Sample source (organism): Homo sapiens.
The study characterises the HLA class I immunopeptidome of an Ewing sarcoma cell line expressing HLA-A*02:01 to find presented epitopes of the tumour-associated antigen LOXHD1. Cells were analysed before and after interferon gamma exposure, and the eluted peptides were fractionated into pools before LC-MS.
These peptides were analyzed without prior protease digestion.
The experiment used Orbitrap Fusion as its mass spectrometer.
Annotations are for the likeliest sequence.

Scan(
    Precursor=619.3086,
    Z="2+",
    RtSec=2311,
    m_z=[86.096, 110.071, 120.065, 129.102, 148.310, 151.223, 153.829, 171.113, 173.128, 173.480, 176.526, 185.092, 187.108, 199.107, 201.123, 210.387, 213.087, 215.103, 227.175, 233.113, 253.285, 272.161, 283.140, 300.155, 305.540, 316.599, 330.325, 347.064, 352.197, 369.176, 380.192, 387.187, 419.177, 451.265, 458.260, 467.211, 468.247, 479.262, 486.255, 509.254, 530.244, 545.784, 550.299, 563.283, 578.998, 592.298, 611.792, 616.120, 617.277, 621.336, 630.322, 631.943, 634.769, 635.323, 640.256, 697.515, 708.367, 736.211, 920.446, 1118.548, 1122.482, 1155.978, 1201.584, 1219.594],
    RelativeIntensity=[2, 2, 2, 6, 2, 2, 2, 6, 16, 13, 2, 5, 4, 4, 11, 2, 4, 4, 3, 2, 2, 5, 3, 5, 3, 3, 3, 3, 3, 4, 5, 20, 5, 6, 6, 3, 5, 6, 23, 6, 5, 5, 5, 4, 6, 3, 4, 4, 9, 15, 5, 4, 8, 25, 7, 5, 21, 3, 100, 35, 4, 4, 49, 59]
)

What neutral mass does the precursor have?
Multiplying (m/z − 1.00728) by 2 gives a neutral mass of 1236.603 Da.

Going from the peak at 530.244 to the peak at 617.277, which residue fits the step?
The observed gap, 87.033, agrees with the residue mass of serine (S), 87.032.

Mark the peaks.
120.065 [y1], 283.140 [int PGQ], 300.155 [y3-H2O], 352.197 [a4], 380.192 [b4], 451.265 [a5], 479.262 [b5], 530.244 [y5], 550.299 [b6], 617.277 [y6], 621.336 [b7], 708.367 [b8], 920.446 [b10], 1118.548 [b12]

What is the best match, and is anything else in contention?
#1 PPGQVAASPDPTT (0.99)

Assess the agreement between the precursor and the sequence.
The mass error is +3.2 ppm, as the calculated m/z is 619.3066.